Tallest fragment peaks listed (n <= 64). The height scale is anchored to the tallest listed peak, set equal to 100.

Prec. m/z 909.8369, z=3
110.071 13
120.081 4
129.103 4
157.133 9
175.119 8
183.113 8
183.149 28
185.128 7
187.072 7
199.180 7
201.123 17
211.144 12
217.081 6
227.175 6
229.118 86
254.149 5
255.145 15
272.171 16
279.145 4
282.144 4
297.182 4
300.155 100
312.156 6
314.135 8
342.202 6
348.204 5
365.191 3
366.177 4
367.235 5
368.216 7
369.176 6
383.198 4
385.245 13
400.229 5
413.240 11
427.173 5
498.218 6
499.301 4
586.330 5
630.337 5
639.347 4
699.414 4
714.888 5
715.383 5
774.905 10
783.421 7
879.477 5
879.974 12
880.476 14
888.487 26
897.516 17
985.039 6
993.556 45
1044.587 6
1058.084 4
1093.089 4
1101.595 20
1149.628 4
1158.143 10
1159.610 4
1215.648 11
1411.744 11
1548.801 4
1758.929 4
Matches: {"LDALLSEPIPIHGRGNFPTLSVQPR": "almost certain"}
Theoretical neutral mass: 2726.4868 Da | Precursor error: +0.8 ppm | Cleavages seen: 18 of 24 | Measured neutral mass: 2726.489 Da | Order taken from the database: L1-D2, P8-I9, P10-I11, G13-R14, G15-N16, P18-T19
Ion assignments: {"300.155": "b3", "229.118": "b2", "993.556": "y18^2", "183.149": "int. PI-CO", "888.487": "y16^2", "1101.595": "y20^2", "897.516": "y8", "201.123": "a2", "272.171": "y2", "255.145": "y2-NH3", "880.476": "y16-NH3^2 M+1", "110.071": "imm H", "385.245": "a4", "211.144": "int. PI", "879.974": "y16-NH3^2", "413.240": "b4", "1215.648": "y11", "1411.744": "y13-NH3", "1158.143": "y21^2", "774.905": "y14-NH3^2", "157.133": "int. AL-CO", "175.119": "y1", "314.135": "int. SEP", "783.421": "y14^2", "199.180": "int. LL-CO", "185.128": "int. AL", "187.072": "int. DA", "227.175": "int. LL", "985.039": "y18-NH3^2", "1044.587": "y9", "217.081": "int. SE", "586.330": "y5", "714.888": "y13^2", "348.204": "int. PIH", "879.477": "y16-H2O^2", "400.229": "y3", "120.081": "imm F", "1548.801": "y14-NH3", "1758.929": "y16-NH3", "699.414": "y6", "1149.628": "y21-NH3^2", "1058.084": "y19^2", "282.144": "b3-H2O", "1093.089": "y20-NH3^2", "499.301": "y4"}

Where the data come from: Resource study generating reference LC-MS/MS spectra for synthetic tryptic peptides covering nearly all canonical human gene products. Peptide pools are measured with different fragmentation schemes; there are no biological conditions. Sample details: run type: standard. The peptide ions were fragmented by HCD. These are synthetic peptides, not a digest.